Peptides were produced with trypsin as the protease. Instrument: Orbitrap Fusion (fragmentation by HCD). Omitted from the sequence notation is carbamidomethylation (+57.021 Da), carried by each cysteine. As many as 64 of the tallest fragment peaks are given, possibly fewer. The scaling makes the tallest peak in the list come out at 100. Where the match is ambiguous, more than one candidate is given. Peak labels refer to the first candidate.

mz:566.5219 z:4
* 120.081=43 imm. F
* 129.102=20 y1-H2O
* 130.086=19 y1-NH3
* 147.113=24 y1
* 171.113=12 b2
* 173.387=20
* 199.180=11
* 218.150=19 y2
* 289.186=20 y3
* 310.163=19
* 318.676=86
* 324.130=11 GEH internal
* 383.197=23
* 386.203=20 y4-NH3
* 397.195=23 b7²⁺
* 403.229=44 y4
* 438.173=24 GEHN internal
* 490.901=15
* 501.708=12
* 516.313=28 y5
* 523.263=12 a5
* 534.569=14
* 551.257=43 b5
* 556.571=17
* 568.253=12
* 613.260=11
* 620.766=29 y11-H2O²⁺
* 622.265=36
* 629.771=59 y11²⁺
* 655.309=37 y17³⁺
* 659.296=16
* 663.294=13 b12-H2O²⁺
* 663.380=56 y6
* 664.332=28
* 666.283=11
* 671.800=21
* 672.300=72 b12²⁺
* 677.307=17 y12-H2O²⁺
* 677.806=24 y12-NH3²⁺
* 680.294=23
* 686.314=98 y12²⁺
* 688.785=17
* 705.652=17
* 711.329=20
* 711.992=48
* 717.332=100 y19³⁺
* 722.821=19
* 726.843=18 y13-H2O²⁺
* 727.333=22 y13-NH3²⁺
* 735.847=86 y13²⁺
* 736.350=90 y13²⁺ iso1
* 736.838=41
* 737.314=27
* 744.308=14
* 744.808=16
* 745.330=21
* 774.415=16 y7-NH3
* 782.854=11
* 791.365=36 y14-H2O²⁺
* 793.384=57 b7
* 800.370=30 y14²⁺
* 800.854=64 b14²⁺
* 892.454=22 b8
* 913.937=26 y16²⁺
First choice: LGEHNIEVLEGNEQFINAAK + a calcium ion in place of two protons (+37.947 Da) (site open) (prob. 90%)
Precursor neutral mass: 2262.058 Da